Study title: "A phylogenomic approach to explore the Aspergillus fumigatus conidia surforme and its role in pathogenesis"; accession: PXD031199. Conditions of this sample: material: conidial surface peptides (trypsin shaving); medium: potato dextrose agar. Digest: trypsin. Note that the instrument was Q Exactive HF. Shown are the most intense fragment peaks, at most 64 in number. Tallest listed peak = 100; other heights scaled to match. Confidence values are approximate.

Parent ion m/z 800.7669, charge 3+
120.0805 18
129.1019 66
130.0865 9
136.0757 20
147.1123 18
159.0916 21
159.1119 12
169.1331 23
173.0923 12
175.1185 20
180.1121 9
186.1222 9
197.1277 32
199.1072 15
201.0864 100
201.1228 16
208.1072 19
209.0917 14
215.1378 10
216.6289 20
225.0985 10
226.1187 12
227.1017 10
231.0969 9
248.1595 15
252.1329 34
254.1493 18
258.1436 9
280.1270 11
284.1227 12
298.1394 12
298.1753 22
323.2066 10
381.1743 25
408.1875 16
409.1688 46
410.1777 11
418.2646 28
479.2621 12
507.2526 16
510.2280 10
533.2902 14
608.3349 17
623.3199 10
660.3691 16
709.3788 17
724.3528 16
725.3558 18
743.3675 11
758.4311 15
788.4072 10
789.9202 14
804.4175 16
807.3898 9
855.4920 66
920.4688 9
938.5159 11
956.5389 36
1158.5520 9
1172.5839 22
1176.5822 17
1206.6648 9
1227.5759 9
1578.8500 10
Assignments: y1-H2O = 129.10 | y1-NH3 = 130.09 | y1 = 147.11 | y4-NH3++ = 201.12 | b2-H2O = 208.11 | b2-NH3 = 209.09 | b2 = 226.12 | y2 = 248.16 | y5-H2O++ = 258.14 | b3-NH3 = 280.13 | int PAE = 298.14 | int PVT = 298.18 | int PPK = 323.21 | b4-H2O = 408.19 | b4-NH3 = 409.17 | y4 = 418.26 | b5-H2O = 507.25 | int PSTSH = 510.23 | y5 = 533.29 | int PPKDGL = 608.33 | y7 = 758.43 | y15++ = 789.92 | b8-H2O = 804.42 | y8 = 855.49 | y18++ = 938.52 | y9 = 956.54 | b12-H2O = 1176.58 | y11 = 1206.66 | y15 = 1578.85
Suggested sequence: QPAEVPVTPSTSHITPPKDGLTK (almost certain)
PTMs: none; Chemical formula: C106H174N28O35; Monoisotopic mass: 2399.2696 Da; Share of listed intensity explained: 48%; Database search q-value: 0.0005; Stretches of unproven order: Q1-P2, A3-V5, P6-T8, P9-S12, H13-I14, P17-K18, G20-L21